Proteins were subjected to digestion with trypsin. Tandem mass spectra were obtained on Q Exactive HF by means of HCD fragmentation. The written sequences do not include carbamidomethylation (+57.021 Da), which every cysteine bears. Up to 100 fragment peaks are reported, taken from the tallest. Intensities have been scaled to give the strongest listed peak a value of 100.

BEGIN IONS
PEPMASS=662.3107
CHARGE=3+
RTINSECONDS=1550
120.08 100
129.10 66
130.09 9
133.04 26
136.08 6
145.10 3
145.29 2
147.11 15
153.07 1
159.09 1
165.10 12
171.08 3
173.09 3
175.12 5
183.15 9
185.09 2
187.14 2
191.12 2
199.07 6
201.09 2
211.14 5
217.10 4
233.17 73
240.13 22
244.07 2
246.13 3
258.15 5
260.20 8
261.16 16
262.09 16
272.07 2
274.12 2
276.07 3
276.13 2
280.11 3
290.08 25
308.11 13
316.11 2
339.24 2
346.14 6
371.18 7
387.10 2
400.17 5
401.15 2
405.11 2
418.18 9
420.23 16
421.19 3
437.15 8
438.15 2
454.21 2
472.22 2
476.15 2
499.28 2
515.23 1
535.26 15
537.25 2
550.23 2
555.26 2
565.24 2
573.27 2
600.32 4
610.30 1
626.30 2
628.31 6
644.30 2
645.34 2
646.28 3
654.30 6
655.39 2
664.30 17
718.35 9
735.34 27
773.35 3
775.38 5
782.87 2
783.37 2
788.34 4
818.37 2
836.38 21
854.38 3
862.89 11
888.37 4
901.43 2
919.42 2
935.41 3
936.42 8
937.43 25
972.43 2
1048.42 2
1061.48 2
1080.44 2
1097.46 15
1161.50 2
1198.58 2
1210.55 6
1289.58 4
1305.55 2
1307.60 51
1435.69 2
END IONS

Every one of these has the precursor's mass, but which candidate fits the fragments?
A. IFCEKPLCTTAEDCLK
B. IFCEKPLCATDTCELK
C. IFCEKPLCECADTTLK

Option A, IFCEKPLCTTAEDCLK. Compare the matched b and y ions: 21 for A, 16 for B and 16 for C.

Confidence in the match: 0.99
Identified fragments: {"120.08": "immonium F", "129.10": "y1-H2O", "130.09": "y1-NH3", "133.04": "immonium C(cam)", "145.10": "int(TA-CO)", "147.11": "y1", "173.09": "int(TA)", "183.15": "int(PL-CO)", "201.09": "int(AE)", "211.14": "int(PL)", "233.17": "a2", "240.13": "int(EK-H2O)", "246.13": "int(LC-CO)", "258.15": "int(EK)", "260.20": "y2", "261.16": "b2", "262.09": "int(CT)", "272.07": "int(CE-H2O)", "274.12": "int(LC)", "276.07": "int(DC)", "280.11": "int(FC-CO)", "290.08": "int(CE)", "308.11": "int(FC)", "316.11": "int(AED)", "339.24": "int(KPL)", "371.18": "int(PLC)", "387.10": "int(EDC-H2O)", "400.17": "int(CEK-H2O)", "405.11": "int(EDC)", "418.18": "int(CEK)", "420.23": "y3", "421.19": "b3", "437.15": "int(FCE)", "472.22": "int(PLCT)", "476.15": "int(AEDC)", "515.23": "int(CEKP)", "535.26": "y4", "550.23": "b4", "565.24": "int(FCEK)", "573.27": "int(PLCTT)", "654.30": "y11++", "664.30": "y5", "718.35": "y12++", "735.34": "y6", "775.38": "b6", "782.87": "y13++", "783.37": "y13++ M+1", "818.37": "y7-H2O", "836.38": "y7", "854.38": "y14-NH3++", "862.89": "y14++", "919.42": "y8-H2O", "936.42": "y15++", "937.43": "y8", "1080.44": "y9-NH3", "1097.46": "y9", "1210.55": "y10", "1289.58": "y11-H2O", "1307.60": "y11", "1435.69": "y12"}